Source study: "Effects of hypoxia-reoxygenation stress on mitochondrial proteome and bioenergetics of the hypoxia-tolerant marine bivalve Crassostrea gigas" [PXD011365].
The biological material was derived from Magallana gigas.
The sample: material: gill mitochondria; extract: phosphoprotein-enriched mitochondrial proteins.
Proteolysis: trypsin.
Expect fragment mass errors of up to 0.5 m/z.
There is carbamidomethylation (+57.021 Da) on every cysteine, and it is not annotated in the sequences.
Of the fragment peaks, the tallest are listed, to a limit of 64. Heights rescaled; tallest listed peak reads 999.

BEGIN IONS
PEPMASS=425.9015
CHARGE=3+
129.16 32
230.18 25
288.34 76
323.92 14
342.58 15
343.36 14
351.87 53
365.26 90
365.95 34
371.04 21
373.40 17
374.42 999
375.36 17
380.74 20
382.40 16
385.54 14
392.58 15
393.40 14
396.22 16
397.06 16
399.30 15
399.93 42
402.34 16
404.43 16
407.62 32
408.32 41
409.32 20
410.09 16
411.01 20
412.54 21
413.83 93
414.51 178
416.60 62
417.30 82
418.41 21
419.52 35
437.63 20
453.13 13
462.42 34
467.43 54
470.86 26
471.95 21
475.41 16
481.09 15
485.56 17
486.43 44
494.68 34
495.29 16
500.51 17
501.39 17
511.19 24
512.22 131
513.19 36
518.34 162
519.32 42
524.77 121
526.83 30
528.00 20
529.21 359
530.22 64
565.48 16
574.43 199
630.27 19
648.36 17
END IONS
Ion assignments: y6 2+ (374.42) | b5 (529.21) | y10 2+ (574.43) | b4 (414.51) | y4 (518.34) | b5-NH3 (512.22) | y9 2+ (524.77) | y6-H2O 2+ (365.26) | y3 (417.30) | b5 isotope (530.22) | y8 2+ (467.43) | y4 isotope (519.32) | b5-NH3 isotope (513.19) | y3 isotope (418.41)
Putative peptide: KVDADTKTEIR
Chance of being right: 0.99
Calculated mass: 1274.6830 Da
Mass error: -0.3 ppm
Explained intensity: 67%
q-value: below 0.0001